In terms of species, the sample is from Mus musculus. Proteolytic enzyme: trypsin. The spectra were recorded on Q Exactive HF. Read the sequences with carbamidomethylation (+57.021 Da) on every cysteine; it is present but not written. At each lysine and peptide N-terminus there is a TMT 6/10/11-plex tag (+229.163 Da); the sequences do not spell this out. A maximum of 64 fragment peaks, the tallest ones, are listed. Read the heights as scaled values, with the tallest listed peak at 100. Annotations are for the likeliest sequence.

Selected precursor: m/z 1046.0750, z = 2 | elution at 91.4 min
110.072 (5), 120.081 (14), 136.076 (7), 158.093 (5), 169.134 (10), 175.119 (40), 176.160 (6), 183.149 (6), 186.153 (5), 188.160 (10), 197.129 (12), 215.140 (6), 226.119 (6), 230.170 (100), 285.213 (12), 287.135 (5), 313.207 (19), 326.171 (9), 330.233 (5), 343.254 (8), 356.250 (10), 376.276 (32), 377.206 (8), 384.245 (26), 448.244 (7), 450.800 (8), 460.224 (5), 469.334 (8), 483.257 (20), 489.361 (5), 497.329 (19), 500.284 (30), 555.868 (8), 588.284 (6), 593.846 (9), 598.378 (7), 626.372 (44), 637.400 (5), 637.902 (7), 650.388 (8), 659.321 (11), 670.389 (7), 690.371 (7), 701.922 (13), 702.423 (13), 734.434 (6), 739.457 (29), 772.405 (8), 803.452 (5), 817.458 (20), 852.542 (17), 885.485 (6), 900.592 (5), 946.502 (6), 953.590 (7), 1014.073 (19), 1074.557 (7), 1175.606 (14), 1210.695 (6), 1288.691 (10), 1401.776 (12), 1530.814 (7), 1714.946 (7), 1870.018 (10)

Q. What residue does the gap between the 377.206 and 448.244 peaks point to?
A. gap=71.038; residue=alanine (A); residue mass=71.037

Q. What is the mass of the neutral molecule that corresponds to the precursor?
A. 2090.135 Da, calculated as (m/z − 1.00728) × 2.

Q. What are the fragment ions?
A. 175.119 = y1, 500.284 = y4, 670.389 = y6, 817.458 = y7, 946.502 = y8, 1074.557 = y9, 1175.606 = y10, 1288.691 = y11, 1401.776 = y12, 1530.814 = y13, 1714.946 = y15, 377.206 = b1, 448.244 = b2, 690.371 = b4, 803.452 = b5, 158.093 = y1-NH3, 287.135 = y2-NH3, 483.257 = y4-NH3, 384.245 = b2-CH4SO, 497.329 = b3-CH4SO, 626.372 = b4-CH4SO, 739.457 = b5-CH4SO, 852.542 = b6-CH4SO, 953.590 = b7-CH4SO, 1210.695 = b9-CH4SO, 1014.073 = prec-CH4SO²⁺, 326.171 = PVE internal, 120.081 = immonium F, 230.170 = cleaved tag

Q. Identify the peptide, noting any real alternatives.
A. M(+15.99)ALELLTQEFGIPVER
Certainty: high
Other contenders: nothing close
Likely interfering peptide: DDGAAILVAVSNMVQK (2+, m/z 1045.10): 376.276 = y1, 460.224 = b2, 588.284 = b4, 659.321 = b5, 772.405 = b6, 885.485 = b7